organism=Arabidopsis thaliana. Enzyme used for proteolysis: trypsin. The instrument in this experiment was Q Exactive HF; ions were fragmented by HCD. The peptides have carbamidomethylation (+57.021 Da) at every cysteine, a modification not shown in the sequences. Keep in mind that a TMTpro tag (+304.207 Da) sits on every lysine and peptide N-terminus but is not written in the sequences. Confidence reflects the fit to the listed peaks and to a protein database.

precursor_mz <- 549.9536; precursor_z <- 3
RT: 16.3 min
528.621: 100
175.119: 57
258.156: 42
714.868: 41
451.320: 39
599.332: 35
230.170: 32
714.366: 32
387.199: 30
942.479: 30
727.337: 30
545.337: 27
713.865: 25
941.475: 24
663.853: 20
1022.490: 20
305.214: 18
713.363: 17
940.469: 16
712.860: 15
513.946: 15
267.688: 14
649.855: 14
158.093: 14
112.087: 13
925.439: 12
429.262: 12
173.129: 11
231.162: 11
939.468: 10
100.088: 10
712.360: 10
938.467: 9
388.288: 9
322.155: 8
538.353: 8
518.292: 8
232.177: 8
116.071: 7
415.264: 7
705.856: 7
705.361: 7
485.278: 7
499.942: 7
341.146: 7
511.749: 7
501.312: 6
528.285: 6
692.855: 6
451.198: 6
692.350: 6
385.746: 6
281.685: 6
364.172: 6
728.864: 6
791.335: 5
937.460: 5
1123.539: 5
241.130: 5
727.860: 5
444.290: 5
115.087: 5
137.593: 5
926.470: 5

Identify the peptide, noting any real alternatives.
RTPPTPQDEM[Oxidation]R
Match probability: 99%
Next best: none

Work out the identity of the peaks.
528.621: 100 p-CH4SO+++
175.119: 57 y1
258.156: 42 y2-CH4SO
714.868: 41 ?
451.320: 39 ?
599.332: 35 b8++
230.170: 32 ?
714.366: 32 ?
387.199: 30 y3-CH4SO
942.479: 30 ?
727.337: 30 y6-CH4SO
545.337: 27 b2-NH3
713.865: 25 ?
941.475: 24 ?
663.853: 20 b9++
1022.490: 20 y9-CH4SO
305.214: 18 whole tag
713.363: 17 ?
940.469: 16 ?
712.860: 15 ?
513.946: 15 ?
267.688: 14 ?
649.855: 14 ?
158.093: 14 y1-NH3
112.087: 13 Imm-R-NH3
925.439: 12 y8-CH4SO
429.262: 12 b5++
173.129: 11 ?
231.162: 11 b1++
939.468: 10 ?
100.088: 10 ?
712.360: 10 ?
938.467: 9 ?
388.288: 9 ?
322.155: 8 y2
538.353: 8 ?
518.292: 8 ?
232.177: 8 ?
116.071: 7 ?
415.264: 7 ?
705.856: 7 ?
705.361: 7 ?
485.278: 7 ?
499.942: 7 ?
341.146: 7 int. PQD
511.749: 7 ?
501.312: 6 ?
528.285: 6 ?
692.855: 6 ?
451.198: 6 y3
692.350: 6 ?
385.746: 6 ?
281.685: 6 b2++
364.172: 6 ?
728.864: 6 b10-NH3++
791.335: 5 y6
937.460: 5 ?
1123.539: 5 y10-CH4SO
241.130: 5 ?
727.860: 5 ?
444.290: 5 ?
115.087: 5 ?
137.593: 5 ?
926.470: 5 ?

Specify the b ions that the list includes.
b1, b2, b5, b8 and b9.

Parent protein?
Phosphoenolpyruvate carboxylase 2 (PPC2, Q5GM68), residues 227 to 237; it is shared, with other genes numbering 6.